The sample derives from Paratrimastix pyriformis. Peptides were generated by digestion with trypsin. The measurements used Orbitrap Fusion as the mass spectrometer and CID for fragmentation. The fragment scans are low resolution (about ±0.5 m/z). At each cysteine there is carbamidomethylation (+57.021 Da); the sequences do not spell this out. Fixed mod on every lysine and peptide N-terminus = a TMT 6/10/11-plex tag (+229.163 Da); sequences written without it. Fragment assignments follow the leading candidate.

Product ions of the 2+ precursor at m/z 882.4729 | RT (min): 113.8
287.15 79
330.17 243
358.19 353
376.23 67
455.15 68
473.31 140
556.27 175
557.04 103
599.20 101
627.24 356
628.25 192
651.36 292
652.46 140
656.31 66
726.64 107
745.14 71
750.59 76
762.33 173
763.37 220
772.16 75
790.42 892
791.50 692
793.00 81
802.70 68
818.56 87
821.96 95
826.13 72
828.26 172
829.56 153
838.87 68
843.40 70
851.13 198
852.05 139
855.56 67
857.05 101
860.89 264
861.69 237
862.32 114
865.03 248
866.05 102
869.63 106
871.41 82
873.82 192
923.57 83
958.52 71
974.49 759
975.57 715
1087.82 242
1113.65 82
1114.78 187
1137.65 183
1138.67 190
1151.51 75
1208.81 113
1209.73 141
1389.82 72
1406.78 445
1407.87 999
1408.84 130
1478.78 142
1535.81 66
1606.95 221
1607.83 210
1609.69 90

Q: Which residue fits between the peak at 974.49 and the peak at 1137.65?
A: The distance between the peaks is 163.16, which fits the residue mass of tyrosine (Y), 163.06.

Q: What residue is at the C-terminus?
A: R, that is, arginine.

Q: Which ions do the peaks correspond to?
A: 651.36 (y5), 974.49 (y8 +PPE), 1137.65 (y9 +Y), 1406.78 (y12 +PTA), 287.15 (b1 +G), 358.19 (b2 +A), 455.15 (b3 +P), 556.27 (b4 +T), 627.24 (b5 +A), 790.42 (b6 +Y), 1113.65 (b9 +PPE), 763.37 (y6-NH3), 1389.82 (y12-NH3), 330.17 (a2), 762.33 (a6 or y6-H2O), 628.25 (b5 isotope), 652.46 (y5 isotope)

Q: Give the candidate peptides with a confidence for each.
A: {"GAPTAYPPEMFVVR": "confident, 99%"}

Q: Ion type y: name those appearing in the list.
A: y5, y8, y9 and y12.

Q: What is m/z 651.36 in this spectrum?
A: At m/z 651.36 the ion is y5, which denotes the last 5 residues (MFVVR), charge 1+.